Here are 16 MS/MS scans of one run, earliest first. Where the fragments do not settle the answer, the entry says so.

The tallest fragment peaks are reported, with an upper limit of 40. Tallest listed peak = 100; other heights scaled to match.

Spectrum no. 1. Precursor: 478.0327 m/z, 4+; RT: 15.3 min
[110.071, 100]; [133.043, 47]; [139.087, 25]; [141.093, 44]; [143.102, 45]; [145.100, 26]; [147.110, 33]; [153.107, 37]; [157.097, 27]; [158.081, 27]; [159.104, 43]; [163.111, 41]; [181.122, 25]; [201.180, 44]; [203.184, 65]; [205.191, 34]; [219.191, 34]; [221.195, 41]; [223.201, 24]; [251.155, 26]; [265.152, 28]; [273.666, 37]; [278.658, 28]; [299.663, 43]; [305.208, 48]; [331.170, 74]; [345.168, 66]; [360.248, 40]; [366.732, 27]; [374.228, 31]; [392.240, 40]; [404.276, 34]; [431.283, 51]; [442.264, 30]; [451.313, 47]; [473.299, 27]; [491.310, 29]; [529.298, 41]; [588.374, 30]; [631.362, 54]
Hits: none found

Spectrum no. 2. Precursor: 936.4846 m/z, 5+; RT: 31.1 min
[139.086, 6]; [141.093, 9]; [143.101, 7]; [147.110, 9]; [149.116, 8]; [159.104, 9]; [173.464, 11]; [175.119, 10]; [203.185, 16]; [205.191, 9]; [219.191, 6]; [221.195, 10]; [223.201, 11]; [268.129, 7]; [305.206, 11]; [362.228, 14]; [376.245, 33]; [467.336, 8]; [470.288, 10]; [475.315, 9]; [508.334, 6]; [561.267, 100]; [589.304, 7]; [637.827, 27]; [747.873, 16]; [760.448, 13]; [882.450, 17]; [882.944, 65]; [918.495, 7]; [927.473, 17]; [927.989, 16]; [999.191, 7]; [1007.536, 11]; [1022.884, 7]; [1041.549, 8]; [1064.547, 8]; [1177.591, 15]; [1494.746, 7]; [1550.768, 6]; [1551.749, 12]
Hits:
  (+304.21)-GLVGEP(+15.99)GP(+15.99)AGSK(+304.21)GESGNK(+304.21)GEP(+15.99)GAAGPQGPP(+15.99)GPSGEEGK(+304.21)	15%
  (+304.21)-GLVGEP(+15.99)GPAGSK(+304.21)GESGNK(+304.21)GEP(+15.99)GAAGP(+15.99)QGPP(+15.99)GPSGEEGK(+304.21)	15%
The site of the modification is ambiguous.
Peak annotations (first sequence): y2 at 508.334, y7 at 1007.536, y8 at 1064.547, y9 at 1177.591, y9²⁺ at 589.304, y10²⁺ at 637.827, y26²⁺ at 1494.746, b1 at 362.228, b2 at 475.315, b5 at 760.448, b20³⁺ at 918.495, b25³⁺ at 1041.549, internal-GPP(+15.99) at 268.129

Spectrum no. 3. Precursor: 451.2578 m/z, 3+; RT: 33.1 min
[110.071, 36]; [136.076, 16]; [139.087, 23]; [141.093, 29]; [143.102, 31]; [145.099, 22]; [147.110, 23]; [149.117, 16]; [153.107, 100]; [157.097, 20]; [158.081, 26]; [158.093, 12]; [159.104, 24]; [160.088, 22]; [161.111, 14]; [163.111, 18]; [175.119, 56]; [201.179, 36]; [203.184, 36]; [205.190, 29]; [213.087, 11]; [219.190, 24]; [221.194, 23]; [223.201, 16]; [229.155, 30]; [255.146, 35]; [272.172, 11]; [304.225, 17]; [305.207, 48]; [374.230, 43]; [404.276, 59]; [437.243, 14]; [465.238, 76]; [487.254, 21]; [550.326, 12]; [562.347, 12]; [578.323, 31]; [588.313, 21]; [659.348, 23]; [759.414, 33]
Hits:
  (+304.21)-C(+57.02)LIATGGTPR selected as M+2	99%
Bond coverage: 7 of 9
Peak annotations: y1 at 175.119, y2 at 272.172, y5 at 487.254, y6 at 588.313, y7 at 659.348, b1 at 465.238, b2 at 578.323, y1-NH3 at 158.093, y2-NH3 at 255.146, a1 at 437.243, a2 at 550.326

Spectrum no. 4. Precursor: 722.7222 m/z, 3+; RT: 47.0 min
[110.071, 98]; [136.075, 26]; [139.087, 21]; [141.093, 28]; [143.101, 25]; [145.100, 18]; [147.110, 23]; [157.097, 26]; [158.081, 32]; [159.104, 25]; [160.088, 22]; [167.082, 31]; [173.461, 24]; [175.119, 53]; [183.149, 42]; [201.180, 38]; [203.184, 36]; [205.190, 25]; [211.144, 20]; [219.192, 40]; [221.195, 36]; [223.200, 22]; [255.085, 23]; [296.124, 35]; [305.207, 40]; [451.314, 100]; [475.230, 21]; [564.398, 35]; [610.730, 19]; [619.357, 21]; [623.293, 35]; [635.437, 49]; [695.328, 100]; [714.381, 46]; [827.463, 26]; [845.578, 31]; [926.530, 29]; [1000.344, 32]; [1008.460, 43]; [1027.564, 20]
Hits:
  (+304.21)-GMSDPSEPSEPIALK(+304.21)	90%
Bond coverage: 6 of 14
Peak annotations: y1 at 451.314, y2 at 564.398, y3 at 635.437, y5 at 845.578, b4 at 695.328, b7 at 1008.460

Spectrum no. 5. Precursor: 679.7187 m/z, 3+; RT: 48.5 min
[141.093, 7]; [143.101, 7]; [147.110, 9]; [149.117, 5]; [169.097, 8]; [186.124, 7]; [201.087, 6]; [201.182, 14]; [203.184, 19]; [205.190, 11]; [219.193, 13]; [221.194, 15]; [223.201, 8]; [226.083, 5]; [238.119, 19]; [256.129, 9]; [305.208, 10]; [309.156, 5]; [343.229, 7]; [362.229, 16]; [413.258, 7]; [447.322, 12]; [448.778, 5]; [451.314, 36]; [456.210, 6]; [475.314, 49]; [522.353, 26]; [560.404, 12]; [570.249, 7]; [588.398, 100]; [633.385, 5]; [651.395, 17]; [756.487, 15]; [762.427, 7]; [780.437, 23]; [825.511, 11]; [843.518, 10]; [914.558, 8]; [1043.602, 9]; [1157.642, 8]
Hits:
  (+304.21)-GLLPASAENVEEAK(+304.21) selected as M+1	99%
Bond coverage: 12 of 13
Peak annotations: y1 at 451.314, y2 at 522.353, y3 at 651.395, y4 at 780.437, b1 at 362.229, b2 at 475.314, b3 at 588.398, b5 at 756.487, b6 at 843.518, b7 at 914.558, b8 at 1043.602, b9 at 1157.642, y3-H2O at 633.385, y4-H2O at 762.427, b6-H2O at 825.511, a2 at 447.322, a3 at 560.404, internal-PA at 169.097, internal-AE at 201.087, internal-PAS-H2O at 238.119, internal-PAS at 256.129, internal-PASAE at 456.210, internal-PASAEN at 570.249

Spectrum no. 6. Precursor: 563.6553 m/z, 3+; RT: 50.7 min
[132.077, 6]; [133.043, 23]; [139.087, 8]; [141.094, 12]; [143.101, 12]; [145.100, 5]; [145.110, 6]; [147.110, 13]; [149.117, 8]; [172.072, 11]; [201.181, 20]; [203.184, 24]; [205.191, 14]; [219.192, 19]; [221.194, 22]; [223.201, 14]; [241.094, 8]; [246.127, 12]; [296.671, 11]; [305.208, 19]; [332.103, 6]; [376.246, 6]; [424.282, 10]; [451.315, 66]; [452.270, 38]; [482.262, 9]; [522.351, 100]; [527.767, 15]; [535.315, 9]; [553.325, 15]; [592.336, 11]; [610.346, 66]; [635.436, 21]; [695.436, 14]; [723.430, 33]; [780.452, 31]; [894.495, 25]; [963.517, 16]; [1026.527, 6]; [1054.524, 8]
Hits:
  (+304.21)-FTGLGNC(+57.02)LAK(+304.21)	99%
Bond coverage: 8 of 9
Peak annotations: y1 at 451.315, y2 at 522.351, y3 at 635.436, b2 at 553.325, b3 at 610.346, b4 at 723.430, b5 at 780.452, b6 at 894.495, b7 at 1054.524, b2-H2O at 535.315, b3-H2O at 592.336, a1 at 424.282, a4 at 695.436, a7 at 1026.527, internal-GN at 172.072, internal-GNC(+57.02) at 332.103, immonium C(cam) at 133.043

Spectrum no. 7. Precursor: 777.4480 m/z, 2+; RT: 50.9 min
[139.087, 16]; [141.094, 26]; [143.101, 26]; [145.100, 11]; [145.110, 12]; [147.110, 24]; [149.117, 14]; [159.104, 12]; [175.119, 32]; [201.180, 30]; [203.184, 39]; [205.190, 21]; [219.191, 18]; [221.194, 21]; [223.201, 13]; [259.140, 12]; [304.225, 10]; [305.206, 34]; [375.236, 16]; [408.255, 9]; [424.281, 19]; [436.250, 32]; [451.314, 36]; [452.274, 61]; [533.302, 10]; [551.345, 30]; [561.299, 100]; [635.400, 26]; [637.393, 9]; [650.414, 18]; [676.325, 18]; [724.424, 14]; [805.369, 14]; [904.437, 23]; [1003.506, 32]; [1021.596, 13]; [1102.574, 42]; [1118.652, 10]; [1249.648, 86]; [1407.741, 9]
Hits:
  (+304.21)-MPIC(+57.02)LPSK(+304.21)	55%
  (+304.21)-PMPTVSWK(+304.21)	20%
Different peptides fit this precursor.
Peak annotations (first sequence): y1 at 451.314, y3 at 635.400, y6 at 1021.596, y7 at 1118.652, b1 at 436.250, b2 at 533.302, a1 at 408.255

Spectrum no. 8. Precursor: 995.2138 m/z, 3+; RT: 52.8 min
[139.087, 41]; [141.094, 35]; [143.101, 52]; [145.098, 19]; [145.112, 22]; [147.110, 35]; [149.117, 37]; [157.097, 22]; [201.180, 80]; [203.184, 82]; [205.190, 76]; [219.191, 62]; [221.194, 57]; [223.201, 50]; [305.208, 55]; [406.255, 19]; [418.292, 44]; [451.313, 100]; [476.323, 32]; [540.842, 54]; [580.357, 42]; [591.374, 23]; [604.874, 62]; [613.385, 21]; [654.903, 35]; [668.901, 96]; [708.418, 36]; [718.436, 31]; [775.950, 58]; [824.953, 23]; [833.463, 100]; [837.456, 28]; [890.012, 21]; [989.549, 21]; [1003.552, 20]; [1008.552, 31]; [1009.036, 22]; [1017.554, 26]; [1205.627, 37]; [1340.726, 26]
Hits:
  (+304.21)-TK(+304.21)LEQQVDDLEGS(-18.01)LEQEK(+304.21)	45%
  (+304.21)-TK(+304.21)LEQQVDDLE(-18.01)GSLEQEK(+304.21)	40%
The site of the modification is ambiguous.
Peak annotations (first sequence): y1 at 451.313, y2 at 580.357, y3 at 708.418, y4 at 837.456, y8 at 1205.627, b1 at 406.255, b3²⁺ at 476.323, b4²⁺ at 540.842, b5²⁺ at 604.874, b6²⁺ at 668.901, b7²⁺ at 718.436, b8²⁺ at 775.950, b9²⁺ at 833.463, b10²⁺ at 890.012, b13²⁺ at 1017.554, b9-NH3²⁺ at 824.953, b13-H2O²⁺ at 1008.552, b13-NH3²⁺ at 1009.036

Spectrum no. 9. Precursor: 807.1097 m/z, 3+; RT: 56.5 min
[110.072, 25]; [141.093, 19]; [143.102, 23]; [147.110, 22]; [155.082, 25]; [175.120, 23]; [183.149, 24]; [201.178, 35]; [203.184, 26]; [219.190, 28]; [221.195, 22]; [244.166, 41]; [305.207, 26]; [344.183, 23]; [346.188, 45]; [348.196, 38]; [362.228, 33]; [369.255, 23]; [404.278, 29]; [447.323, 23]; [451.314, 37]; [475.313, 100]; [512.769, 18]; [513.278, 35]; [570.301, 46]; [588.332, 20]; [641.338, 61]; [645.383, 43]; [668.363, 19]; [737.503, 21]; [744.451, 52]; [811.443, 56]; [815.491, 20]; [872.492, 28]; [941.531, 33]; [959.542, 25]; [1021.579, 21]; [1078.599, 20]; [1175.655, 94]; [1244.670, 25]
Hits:
  (+304.21)-GLP(+15.99)GVAGSVGEPGPLGIAGPP(+15.99)GAR	70%
Peak annotations: y1 at 175.120, y5 at 513.278, y6 at 570.301, y7 at 641.338, y9 at 811.443, y11 at 1021.579, y12 at 1078.599, y13 at 1175.655, y13²⁺ at 588.332, b1 at 362.228, b2 at 475.313, b4 at 645.383, b5 at 744.451, b6 at 815.491, b8 at 959.542, b11 at 1244.670, b8-H2O at 941.531, a2 at 447.323, internal-PG at 155.082

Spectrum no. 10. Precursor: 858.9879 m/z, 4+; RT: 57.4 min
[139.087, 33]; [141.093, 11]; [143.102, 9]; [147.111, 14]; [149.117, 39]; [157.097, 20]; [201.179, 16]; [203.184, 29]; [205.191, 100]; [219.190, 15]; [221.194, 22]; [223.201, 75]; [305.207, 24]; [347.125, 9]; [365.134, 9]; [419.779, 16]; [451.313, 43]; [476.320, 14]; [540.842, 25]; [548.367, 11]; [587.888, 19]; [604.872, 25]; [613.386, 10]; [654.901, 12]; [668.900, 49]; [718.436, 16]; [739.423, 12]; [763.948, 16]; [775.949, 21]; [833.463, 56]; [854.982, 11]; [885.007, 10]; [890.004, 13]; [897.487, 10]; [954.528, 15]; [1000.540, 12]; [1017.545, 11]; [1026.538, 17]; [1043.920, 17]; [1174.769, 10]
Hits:
  (+304.21)-VK(+304.21)LEQQVDDLEGSLEQEK(+304.21)K(+304.21) selected as M+1	20%
  (+304.21)-VK(+304.21)LEQQ(+0.98)VDDLEGSLEQEK(+304.21)K(+304.21)	15%
  (+304.21)-VK(+304.21)LEQ(+0.98)QVDDLEGSLEQEK(+304.21)K(+304.21)	15%
Peak annotations (first sequence): y1 at 451.313, y8²⁺ at 763.948, y10²⁺ at 885.007

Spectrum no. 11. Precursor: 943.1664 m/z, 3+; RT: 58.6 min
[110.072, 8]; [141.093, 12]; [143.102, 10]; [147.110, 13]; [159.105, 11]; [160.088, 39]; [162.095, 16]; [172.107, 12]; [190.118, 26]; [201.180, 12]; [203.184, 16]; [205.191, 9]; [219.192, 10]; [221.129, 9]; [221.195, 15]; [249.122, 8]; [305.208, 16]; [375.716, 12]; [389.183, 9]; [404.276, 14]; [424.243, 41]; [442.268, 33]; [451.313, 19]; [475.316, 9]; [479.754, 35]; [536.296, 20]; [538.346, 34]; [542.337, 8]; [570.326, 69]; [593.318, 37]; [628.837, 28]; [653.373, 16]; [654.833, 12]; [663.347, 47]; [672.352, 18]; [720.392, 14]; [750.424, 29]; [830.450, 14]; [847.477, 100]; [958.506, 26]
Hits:
  (+304.21)-HQPYQLNASLFTFQPPDSK(+304.21) selected as M+1	80%
  (+304.21)-HQPYQLNASLFTFQ(+0.98)PPDSK(+304.21)	15%
The 1 Da shift has two readings: isotope or deamidation.
Peak annotations (first sequence): y1 at 451.313, y2 at 538.346, y3 at 653.373, y4 at 750.424, y4²⁺ at 375.716, y5 at 847.477, y5²⁺ at 424.243, b1 at 442.268, b2 at 570.326, b4 at 830.450, b5 at 958.506, b5²⁺ at 479.754, b6²⁺ at 536.296, b7²⁺ at 593.318, b8²⁺ at 628.837, b9²⁺ at 672.352, b9-H2O²⁺ at 663.347, b10-NH3²⁺ at 720.392, a2 at 542.337, internal-FT-CO at 221.129, internal-FT at 249.122, internal-QPY at 389.183, immonium H at 110.072

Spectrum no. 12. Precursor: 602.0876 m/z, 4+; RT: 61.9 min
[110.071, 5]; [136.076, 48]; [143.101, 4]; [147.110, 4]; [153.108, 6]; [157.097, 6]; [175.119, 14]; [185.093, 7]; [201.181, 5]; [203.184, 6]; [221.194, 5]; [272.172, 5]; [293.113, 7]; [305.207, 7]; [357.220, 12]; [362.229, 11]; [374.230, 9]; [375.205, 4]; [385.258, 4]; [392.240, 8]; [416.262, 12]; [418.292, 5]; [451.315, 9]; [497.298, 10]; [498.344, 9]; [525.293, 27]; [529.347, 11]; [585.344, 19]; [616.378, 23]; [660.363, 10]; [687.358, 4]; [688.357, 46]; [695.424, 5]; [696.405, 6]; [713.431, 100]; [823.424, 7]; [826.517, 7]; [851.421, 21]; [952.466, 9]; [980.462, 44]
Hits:
  (+304.21)-SPLPWQHQLEGDTLIIPR selected as M+1	65%
Peak annotations: y1 at 175.119, y2 at 272.172, y3 at 385.258, y4 at 498.344, b1 at 392.240, immonium H at 110.071

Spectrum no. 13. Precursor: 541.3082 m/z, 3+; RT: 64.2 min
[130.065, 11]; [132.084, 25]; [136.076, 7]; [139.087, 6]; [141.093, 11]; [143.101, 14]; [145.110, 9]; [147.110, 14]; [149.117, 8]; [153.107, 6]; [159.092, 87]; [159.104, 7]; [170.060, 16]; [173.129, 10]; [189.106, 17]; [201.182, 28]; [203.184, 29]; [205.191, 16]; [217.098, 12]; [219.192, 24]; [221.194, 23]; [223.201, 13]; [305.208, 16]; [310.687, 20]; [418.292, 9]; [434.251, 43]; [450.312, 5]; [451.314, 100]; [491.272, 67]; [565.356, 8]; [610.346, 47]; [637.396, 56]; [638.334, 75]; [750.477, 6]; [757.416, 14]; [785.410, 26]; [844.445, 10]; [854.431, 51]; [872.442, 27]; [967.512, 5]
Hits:
  (+304.21)-EGFFSLWK(+304.21)	99%
Bond coverage: 7 of 7
Peak annotations: y1 at 451.314, y2 at 637.396, y3 at 750.477, b1 at 434.251, b2 at 491.272, b3 at 638.334, b4 at 785.410, b5 at 872.442, y2-NH3²⁺ at 310.687, b5-H2O at 854.431, b6-H2O at 967.512, a3 at 610.346, a4 at 757.416, a5 at 844.445, immonium W at 159.092, tag ion at 305.208

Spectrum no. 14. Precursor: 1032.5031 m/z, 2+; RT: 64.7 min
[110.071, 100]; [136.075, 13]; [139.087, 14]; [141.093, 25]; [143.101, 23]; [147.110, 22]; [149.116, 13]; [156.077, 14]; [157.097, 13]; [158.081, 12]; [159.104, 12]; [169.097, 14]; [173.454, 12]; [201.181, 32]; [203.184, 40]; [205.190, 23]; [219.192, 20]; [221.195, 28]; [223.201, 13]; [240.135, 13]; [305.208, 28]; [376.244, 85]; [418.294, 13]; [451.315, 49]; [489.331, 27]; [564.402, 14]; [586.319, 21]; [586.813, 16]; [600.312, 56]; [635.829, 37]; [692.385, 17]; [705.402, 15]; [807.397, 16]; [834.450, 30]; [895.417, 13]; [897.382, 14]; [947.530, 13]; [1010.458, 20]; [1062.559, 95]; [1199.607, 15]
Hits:
  (+304.21)-AISEELDHALN(+0.98)DMTSI	95%
Bond coverage: 10 of 15
Peak annotations: b1 at 376.244, b2 at 489.331, b4 at 705.402, b5 at 834.450, b6 at 947.530, b7 at 1062.559, b8 at 1199.607, b8²⁺ at 600.312, b9²⁺ at 635.829, b10²⁺ at 692.385, b12²⁺ at 807.397, immonium H at 110.071

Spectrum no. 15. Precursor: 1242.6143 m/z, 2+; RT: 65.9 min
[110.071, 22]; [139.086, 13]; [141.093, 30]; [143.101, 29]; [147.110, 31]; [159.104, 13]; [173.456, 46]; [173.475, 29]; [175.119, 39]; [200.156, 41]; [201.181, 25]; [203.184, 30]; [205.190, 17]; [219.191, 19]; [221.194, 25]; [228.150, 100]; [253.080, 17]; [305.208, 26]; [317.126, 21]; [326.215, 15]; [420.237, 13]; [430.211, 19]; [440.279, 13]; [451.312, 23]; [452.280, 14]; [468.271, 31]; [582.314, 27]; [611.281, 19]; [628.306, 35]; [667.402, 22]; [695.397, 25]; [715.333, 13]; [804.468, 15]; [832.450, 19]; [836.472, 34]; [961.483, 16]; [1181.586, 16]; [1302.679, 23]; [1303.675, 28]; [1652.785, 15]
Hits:
  (+304.21)-YGGLHFSDLVEVFSPPGSDR selected as M+1	90%
Bond coverage: 9 of 19
Peak annotations: y1 at 175.119, y6 at 628.306, y7 at 715.333, y9 at 961.483, y12 at 1302.679, b1 at 468.271, b3 at 582.314, b4 at 695.397, b5 at 832.450, b8 at 1181.586, y6-NH3 at 611.281, a1 at 440.279, a4 at 667.402, a5 at 804.468, immonium H at 110.071, y12 M+1 at 1303.675

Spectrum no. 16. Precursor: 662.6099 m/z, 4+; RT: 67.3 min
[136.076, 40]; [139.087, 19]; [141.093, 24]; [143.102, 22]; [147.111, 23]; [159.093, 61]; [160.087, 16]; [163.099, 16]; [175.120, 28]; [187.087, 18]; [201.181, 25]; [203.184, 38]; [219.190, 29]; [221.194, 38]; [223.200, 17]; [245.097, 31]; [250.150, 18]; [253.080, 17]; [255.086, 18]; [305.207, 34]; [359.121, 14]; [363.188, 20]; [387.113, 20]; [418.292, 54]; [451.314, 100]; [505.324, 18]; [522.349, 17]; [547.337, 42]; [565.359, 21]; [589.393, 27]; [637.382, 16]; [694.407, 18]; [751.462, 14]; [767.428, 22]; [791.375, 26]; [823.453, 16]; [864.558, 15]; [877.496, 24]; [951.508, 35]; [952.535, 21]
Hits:
  (+304.21)-IEFEQFLPM(+15.99)LQAISN(+0.98)NK(+304.21)	65%
  (+304.21)-IEFEQFLP(+15.99)MLQAISN(+0.98)NK(+304.21)	25%
The site of the modification is ambiguous.
Peak annotations (first sequence): y1 at 451.314, y2 at 565.359, y4 at 767.428, b1 at 418.292, b2 at 547.337, b3 at 694.407, b4 at 823.453, b5 at 951.508

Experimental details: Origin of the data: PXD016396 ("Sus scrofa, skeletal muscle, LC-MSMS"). The sample was prepared from Sus scrofa domesticus. Sample conditions: run type: fraction series; strain: Duroc x Landrace x Large White crossbred; material: longissimus dorsi skeletal muscle; multiplexed diets: control (1.31% lysine), lysine deficiency (0.83% lysine), lysine rescue, pooled reference; fraction: 8. The digesting enzyme was trypsin. Run on Orbitrap Fusion, fragmented with HCD.